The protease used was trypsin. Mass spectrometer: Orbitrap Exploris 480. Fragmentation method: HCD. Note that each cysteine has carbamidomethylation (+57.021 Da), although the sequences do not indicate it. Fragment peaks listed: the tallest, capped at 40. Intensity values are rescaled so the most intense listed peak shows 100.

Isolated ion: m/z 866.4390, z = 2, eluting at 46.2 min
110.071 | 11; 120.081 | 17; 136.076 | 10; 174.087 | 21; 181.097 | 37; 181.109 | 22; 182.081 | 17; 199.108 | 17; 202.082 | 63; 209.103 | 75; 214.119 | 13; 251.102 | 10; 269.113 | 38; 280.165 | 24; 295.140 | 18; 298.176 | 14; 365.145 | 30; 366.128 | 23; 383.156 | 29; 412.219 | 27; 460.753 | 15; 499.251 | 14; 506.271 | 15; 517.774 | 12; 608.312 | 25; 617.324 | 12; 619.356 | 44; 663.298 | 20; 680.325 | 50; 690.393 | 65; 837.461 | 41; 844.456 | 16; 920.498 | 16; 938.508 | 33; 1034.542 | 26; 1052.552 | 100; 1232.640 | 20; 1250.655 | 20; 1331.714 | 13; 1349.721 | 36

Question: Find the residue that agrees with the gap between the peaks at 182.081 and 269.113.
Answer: Gap of 87.032 observed, consistent with residue mass 87.032 for serine (S).

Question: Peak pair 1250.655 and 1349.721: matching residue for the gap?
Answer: Delta = 99.066; match: valine (V) (residue mass 99.068).

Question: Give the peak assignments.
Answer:
- 110.071: Imm-H
- 120.081: Imm-F
- 136.076: Imm-Y
- 174.087: internal-NS-28
- 181.097: internal-PT-18
- 181.109: a2
- 182.081: y1
- 199.108: internal-PT
- 202.082: internal-NS
- 209.103: b2
- 214.119: internal-VN
- 251.102: y2-18
- 269.113: y2
- 280.165: internal-PSL-18
- 298.176: internal-PSL
- 365.145: y3-18
- 366.128: y3-17
- 383.156: y3
- 412.219: internal-NPTV
- 460.753: b9-18^2+
- 499.251: internal-PTVNS
- 506.271: b5
- 517.774: b10-18^2+
- 619.356: b6
- 663.298: y6-17
- 680.325: y6
- 690.393: b7
- 837.461: b8
- 920.498: b9-18
- 938.508: b9
- 1034.542: b10-18
- 1052.552: b10
- 1232.640: b12-18
- 1250.655: b12
- 1331.714: b13-18
- 1349.721: b13

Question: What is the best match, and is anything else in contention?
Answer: HAPSLLAFTNPTVNSY
Conf.: near certain, 99%
Lower-ranked matches: none